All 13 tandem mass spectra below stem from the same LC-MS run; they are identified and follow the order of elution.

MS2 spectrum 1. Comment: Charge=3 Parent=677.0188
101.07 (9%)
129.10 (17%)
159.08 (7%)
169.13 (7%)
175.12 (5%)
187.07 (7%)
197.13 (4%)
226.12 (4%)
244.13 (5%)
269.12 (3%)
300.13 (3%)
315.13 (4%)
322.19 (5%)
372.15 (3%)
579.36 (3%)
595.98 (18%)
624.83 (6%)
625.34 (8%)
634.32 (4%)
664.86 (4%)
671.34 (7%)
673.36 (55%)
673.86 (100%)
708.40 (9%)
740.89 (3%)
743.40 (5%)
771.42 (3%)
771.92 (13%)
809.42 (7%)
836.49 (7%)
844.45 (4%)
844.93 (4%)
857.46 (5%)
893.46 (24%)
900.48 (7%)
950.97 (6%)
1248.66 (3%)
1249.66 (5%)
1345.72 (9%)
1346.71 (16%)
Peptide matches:
1. KDPAHDEESALKEIYKR (very high, 99%)
Backbone bonds with an ion: 8 of 16
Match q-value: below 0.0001
Observed mass: 2028.035 Da
Peak assignments:
y1 175.12
b2-H2O 226.12
b2 244.13
y4 579.36
y15 3+ 595.98
y16 3+ 634.32
prec-NH3 3+ 671.34
y5 708.40
y12 2+ 740.89
y13 2+ 809.42
y14 2+ 844.93
y15 2+ 893.46
y16 2+ 950.97
Probably co-isolated: DAQGNPVPPLSDKEKEFR, charge 3, m/z 676.35; its peaks: b2 187.07, b3 315.13, y2 322.19, b4 372.15, y10 1248.66, y11 1345.72

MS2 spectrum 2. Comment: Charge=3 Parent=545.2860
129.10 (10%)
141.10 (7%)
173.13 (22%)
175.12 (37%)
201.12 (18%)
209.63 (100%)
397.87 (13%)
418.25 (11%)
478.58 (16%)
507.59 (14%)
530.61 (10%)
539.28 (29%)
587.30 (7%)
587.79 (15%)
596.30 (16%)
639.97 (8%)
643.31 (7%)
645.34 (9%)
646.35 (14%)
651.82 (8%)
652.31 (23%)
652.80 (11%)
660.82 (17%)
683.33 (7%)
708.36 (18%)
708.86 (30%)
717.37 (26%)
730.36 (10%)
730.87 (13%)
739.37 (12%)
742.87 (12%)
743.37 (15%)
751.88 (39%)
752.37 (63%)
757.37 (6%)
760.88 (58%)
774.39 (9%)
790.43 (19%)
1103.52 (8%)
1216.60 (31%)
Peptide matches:
1. LSLEWRGTTGDSRR (very high, 99%)
Backbone bonds with an ion: 7 of 13
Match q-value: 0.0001
Observed mass: 1632.836 Da
Peak assignments:
a2 173.13
y1 175.12
b2 201.12
y3 2+ 209.63
y3 418.25
y12 3+ 478.58
y13 3+ 507.59
prec-H2O 3+ 539.28
y10-H2O 2+ 587.30
y10-NH3 2+ 587.79
y10 2+ 596.30
b12-H2O 2+ 643.31
y11-H2O 2+ 651.82
b12 2+ 652.31
y11 2+ 660.82
y12-H2O 2+ 708.36
y12-NH3 2+ 708.86
y12 2+ 717.37
b13 2+ 730.36
b13 2+ iso1 730.87
y13-H2O 2+ 751.88
y13-NH3 2+ 752.37
y13 2+ 760.88
b11 1216.60

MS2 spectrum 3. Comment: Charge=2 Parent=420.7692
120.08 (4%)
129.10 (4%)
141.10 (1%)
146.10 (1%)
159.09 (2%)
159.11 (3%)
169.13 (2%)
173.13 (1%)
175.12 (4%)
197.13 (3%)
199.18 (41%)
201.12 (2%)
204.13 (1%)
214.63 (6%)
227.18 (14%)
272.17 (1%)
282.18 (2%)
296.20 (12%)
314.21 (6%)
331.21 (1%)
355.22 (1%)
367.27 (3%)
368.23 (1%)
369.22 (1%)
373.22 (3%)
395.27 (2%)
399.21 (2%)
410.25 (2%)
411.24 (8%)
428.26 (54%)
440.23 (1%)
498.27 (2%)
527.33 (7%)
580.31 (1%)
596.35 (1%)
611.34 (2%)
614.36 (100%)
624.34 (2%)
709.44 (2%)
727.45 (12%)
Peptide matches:
1. LLSVPVGR (very high, 99%)
Backbone bonds with an ion: 6 of 7
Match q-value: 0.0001
Observed mass: 839.524 Da
Peak assignments:
VP-CO internal 169.13
LS-CO internal 173.13
y1 175.12
VP internal 197.13
a2 199.18
LS internal 201.12
y4 2+ 214.63
b2 227.18
b3-H2O 296.20
b3 314.21
y3 331.21
y7-H2O 2+ 355.22
b4-H2O 395.27
y4-H2O 410.25
y4-NH3 411.24
y4 428.26
y5 527.33
y6-H2O 596.35
y6 614.36
y7-H2O 709.44
y7 727.45

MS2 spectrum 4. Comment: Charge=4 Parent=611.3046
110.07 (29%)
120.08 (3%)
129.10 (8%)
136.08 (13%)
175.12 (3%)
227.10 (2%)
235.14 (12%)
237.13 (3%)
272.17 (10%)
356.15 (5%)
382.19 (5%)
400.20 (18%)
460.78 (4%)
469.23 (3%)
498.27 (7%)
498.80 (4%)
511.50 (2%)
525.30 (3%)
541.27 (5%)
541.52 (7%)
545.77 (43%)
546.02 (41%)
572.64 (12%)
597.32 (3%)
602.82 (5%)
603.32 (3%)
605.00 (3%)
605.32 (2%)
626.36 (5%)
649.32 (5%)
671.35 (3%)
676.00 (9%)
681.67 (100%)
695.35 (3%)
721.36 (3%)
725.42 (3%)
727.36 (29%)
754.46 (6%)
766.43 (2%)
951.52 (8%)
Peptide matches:
1. YVHPDDFARYEEVARSKGFR (high, 90%)
Backbone bonds with an ion: 8 of 19
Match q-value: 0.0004
Observed mass: 2441.189 Da
Peak assignments:
immonium H 110.07
immonium F 120.08
immonium Y 136.08
y1 175.12
a2 235.14
VH internal 237.13
b3-H2O 382.19
b3 400.20
y8 2+ 460.78
y17 4+ 511.50
y9 2+ 525.30
y18 4+ 545.77
y18 4+ iso1 546.02
y14 3+ 572.64
y16 3+ 649.32
y11 2+ 671.35
y17 3+ 681.67
y18 3+ 727.36

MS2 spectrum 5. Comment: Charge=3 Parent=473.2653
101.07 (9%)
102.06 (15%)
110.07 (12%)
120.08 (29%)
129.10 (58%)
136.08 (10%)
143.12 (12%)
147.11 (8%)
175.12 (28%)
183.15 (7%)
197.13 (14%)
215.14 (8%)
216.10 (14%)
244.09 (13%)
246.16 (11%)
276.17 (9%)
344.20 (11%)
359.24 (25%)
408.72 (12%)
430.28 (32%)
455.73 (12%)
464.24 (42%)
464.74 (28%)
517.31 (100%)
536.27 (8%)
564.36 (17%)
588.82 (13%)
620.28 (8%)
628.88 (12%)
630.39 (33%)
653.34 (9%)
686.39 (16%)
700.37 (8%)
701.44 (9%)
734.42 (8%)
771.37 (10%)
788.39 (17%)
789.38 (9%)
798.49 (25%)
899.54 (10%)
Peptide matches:
1. NEFKTPALSALAR (very high, 99%)
Backbone bonds with an ion: 10 of 12
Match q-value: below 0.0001
Observed mass: 1416.774 Da
Peak assignments:
immonium E 102.06
immonium F 120.08
y1 175.12
a2 216.10
b2 244.09
y2 246.16
FK internal 276.17
y3 359.24
y4 430.28
y5 517.31
y6 630.39
y7 701.44
b7-NH3 771.37
b7 788.39
y8 798.49
y9 899.54

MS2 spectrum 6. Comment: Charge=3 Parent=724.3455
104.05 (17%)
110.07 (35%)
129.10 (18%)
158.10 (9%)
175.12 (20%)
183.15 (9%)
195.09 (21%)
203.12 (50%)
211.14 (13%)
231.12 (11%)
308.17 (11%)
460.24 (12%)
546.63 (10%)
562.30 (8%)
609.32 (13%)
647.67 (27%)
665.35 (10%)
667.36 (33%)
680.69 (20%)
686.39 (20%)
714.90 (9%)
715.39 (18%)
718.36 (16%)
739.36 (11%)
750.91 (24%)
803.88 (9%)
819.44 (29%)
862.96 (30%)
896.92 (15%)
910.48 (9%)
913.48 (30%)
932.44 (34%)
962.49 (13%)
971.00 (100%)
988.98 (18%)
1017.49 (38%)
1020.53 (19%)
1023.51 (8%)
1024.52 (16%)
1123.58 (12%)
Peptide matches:
1. HGIAWESVEGADYYRVYR (high, 90%)
Backbone bonds with an ion: 8 of 17
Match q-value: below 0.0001
Observed mass: 2170.015 Da
Peak assignments:
immonium H 110.07
y1 175.12
b2 195.09
b3 308.17
y6 2+ 460.24
y12 2+ 739.36
y13 2+ 803.88
y14 2+ 896.92
y15 2+ 932.44
y16 2+ 988.98
y17 2+ 1017.49

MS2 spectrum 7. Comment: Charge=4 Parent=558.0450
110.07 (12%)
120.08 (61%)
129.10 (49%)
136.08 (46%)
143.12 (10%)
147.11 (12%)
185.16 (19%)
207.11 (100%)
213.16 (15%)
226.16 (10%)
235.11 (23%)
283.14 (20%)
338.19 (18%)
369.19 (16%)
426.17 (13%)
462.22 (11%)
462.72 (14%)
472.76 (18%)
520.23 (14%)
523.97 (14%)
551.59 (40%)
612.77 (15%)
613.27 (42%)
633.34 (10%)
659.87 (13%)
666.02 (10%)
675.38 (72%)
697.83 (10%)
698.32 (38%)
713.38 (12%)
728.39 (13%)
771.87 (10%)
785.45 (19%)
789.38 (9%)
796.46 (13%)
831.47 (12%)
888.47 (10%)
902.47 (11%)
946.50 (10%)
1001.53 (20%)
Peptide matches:
1. SFFYDPKLIATDGVGGQSAKK (high, 90%)
Backbone bonds with an ion: 6 of 20
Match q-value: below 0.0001
Observed mass: 2228.151 Da
Peak assignments:
immonium F 120.08
y1-H2O 129.10
immonium Y 136.08
y1 147.11
a2 207.11
PK internal 226.16
b2 235.11
y7 2+ 338.19
FYD internal 426.17
y16 3+ 523.97
b11-H2O 2+ 633.34
y7 675.38
y16 2+ 785.45
y9 831.47
y10 946.50

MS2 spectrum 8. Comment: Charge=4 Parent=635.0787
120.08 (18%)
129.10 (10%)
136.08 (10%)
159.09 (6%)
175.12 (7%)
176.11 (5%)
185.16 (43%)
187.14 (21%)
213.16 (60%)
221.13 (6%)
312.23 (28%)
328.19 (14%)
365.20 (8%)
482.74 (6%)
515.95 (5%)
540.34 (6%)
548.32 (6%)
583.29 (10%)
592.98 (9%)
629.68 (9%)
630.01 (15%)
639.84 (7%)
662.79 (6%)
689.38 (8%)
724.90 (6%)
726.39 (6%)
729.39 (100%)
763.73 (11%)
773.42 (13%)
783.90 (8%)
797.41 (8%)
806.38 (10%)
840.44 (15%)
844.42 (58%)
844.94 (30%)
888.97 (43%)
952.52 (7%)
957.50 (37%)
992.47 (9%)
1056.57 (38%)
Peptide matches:
1. FTSARQDWPAVIAAADKYRENK (high, 90%)
Backbone bonds with an ion: 7 of 21
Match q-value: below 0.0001
Observed mass: 2536.286 Da
Peak assignments:
immonium F 120.08
y1-H2O 129.10
immonium Y 136.08
immonium W 159.09
a2 221.13
y14 3+ 515.95
y11 2+ 639.84
y12 2+ 689.38
y13 2+ 724.90
y20 3+ 763.73
y14 2+ 773.42
y21 3+ 797.41
b7 806.38
b8 992.47

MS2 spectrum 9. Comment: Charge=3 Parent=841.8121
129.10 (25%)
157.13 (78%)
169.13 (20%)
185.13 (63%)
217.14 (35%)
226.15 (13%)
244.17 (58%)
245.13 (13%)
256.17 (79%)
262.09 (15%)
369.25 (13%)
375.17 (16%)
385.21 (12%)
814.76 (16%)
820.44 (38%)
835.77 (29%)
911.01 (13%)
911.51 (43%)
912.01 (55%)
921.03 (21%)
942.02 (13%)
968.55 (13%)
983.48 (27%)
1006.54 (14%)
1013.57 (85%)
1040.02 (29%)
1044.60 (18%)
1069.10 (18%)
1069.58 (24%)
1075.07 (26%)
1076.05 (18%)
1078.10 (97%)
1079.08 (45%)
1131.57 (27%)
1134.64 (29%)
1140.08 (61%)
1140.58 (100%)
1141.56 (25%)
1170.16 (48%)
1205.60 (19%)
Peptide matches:
1. AIAIEGQNEAQIKIAESAAKLQVK (high, 90%)
Backbone bonds with an ion: 7 of 23
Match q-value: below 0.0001
Observed mass: 2522.414 Da
Peak assignments:
y1-H2O 129.10
a2 157.13
b2 185.13
y4 2+ 244.17
b3 256.17
b4 369.25
y17 2+ 921.03
y19 2+ 1013.57
y10 1044.60
y20-NH3 2+ 1069.58
y20 2+ 1078.10
y21 2+ 1134.64
y22 2+ 1170.16

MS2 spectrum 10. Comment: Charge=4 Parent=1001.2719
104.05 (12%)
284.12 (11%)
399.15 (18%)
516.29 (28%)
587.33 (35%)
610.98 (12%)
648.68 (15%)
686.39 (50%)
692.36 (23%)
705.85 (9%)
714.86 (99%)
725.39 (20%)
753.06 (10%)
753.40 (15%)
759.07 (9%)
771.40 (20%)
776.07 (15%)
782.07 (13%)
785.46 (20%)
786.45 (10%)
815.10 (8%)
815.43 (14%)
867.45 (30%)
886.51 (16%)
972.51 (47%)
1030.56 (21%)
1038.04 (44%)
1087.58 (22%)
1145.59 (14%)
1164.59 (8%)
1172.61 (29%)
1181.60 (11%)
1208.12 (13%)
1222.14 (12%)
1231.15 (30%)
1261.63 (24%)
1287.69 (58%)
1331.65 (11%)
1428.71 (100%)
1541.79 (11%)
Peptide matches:
1. KGDNNKKVGIGSSVGEYPLMVTSVLPGEDGSTVVAGNAVR (high, 90%)
Backbone bonds with an ion: 17 of 39
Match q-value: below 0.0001
Observed mass: 4001.058 Da
Peak assignments:
immonium M 104.05
b3-NH3 284.12
PGED internal 399.15
y5 516.29
y6 587.33
b18 3+ 610.98
b19 3+ 648.68
y7 686.39
b20 3+ 692.36
y15-H2O 2+ 705.85
y15 2+ 714.86
b21 3+ 725.39
b22 3+ 759.07
y16 2+ 771.40
y8 785.46
b17 2+ 867.45
y9 886.51
b19 2+ 972.51
y11 1030.56
b20 2+ 1038.04
b21 2+ 1087.58
y12 1145.59
b23-H2O 2+ 1172.61
b23 2+ 1181.60
y24-NH3 2+ 1208.12
b24-H2O 2+ 1222.14
b24 2+ 1231.15
b25 2+ 1287.69
y14 1331.65
y15 1428.71
y16 1541.79

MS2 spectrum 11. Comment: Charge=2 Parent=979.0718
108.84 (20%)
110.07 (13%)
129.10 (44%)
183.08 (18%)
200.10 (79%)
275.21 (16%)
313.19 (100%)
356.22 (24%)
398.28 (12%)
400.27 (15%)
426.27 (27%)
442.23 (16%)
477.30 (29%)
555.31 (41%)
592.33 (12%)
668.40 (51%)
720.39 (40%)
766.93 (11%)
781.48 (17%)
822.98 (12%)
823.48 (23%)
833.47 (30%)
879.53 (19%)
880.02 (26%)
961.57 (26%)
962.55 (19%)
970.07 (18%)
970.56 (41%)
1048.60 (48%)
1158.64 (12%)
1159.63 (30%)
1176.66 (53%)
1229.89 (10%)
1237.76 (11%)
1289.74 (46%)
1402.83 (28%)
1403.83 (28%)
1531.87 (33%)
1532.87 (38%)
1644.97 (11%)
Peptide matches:
1. AQLIELIQSKLGADTTKK (very high, 99%)
Backbone bonds with an ion: 13 of 17
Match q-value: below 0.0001
Observed mass: 1956.129 Da
Peak assignments:
y1-H2O 129.10
b2-NH3 183.08
b2 200.10
y2 275.21
b3 313.19
LIE internal 356.22
a4 398.28
b4 426.27
y4 477.30
b5 555.31
y5 592.33
b6 668.40
y7 720.39
b7 781.48
y15 2+ 822.98
y15 2+ iso1 823.48
y8 833.47
y16 2+ 879.53
y16 2+ iso1 880.02
y9 961.57
prec-H2O 2+ 970.07
prec-NH3 2+ 970.56
y10 1048.60
y11-H2O 1158.64
y11-NH3 1159.63
y11 1176.66
b11 1237.76
y12 1289.74
y13 1402.83
y13 iso1 1403.83
y14 1531.87
y14 iso1 1532.87
y15 1644.97

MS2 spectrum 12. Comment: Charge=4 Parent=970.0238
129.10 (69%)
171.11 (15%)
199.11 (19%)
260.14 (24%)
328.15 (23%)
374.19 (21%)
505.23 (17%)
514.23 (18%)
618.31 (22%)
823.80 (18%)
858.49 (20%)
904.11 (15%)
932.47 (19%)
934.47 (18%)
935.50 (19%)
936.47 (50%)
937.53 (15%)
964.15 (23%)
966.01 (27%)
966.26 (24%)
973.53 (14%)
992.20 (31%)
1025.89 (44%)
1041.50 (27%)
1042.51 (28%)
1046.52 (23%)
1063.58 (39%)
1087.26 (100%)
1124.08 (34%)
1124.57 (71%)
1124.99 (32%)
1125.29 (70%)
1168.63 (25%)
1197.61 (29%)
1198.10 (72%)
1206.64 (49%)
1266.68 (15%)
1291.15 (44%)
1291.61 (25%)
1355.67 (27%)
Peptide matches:
1. MKNMIALTGIGYDIHRFAEVPRPLMLGGVHIPSSR (high, 90%)
Backbone bonds with an ion: 11 of 34
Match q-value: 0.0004
Observed mass: 3876.066 Da
Peak assignments:
b2 260.14
b3 374.19
b4 505.23
b5 618.31
y22 3+ 823.80
y16 2+ 858.49
y25 3+ 935.50
y27 3+ 992.20
y28 3+ 1025.89
y29 3+ 1063.58
y30 3+ 1087.26
y32 3+ 1168.63
y33 3+ 1206.64
y12 1266.68

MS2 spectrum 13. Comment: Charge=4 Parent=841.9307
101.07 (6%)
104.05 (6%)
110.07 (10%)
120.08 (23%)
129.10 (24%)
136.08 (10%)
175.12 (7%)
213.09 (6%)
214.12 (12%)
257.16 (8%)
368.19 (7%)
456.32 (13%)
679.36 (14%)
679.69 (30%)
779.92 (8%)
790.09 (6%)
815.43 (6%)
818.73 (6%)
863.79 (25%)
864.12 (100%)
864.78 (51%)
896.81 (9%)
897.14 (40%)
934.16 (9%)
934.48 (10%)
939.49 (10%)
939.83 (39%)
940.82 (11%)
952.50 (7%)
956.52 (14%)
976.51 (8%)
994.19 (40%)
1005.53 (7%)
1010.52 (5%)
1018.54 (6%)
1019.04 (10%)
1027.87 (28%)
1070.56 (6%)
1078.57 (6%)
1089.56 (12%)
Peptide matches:
1. VGGATYQVPLEVDPARSESLAM[Oxidation]RWIVNYAR (high, 90%)
Backbone bonds with an ion: 8 of 29
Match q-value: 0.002
Observed mass: 3363.694 Da
Peak assignments:
immonium Q 101.07
immonium M 104.05
a2 129.10
immonium Y 136.08
y1 175.12
b3 214.12
b5-H2O 368.19
y17 3+ 679.36
y17 3+ iso1 679.69
b23 3+ 815.43
y22 3+ 863.79
y23 3+ 896.81
y15 2+ 934.48
y24 3+ 939.49
y17 2+ 1018.54
y17 2+ iso1 1019.04

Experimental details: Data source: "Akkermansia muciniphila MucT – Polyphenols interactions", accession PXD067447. Organism: Akkermansia muciniphila ATCC BAA-835. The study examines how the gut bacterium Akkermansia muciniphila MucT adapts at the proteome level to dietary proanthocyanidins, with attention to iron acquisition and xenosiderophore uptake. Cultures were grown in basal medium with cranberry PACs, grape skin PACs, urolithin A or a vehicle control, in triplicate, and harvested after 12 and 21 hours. Sample details: strain: MucT (ATCC BAA-835); material: cells; medium: basal medium; treatment: vehicle control; time: 21 h. Enzyme used for proteolysis: trypsin. For these measurements the instrument was Orbitrap Exploris 480 and fragmentation was done by HCD.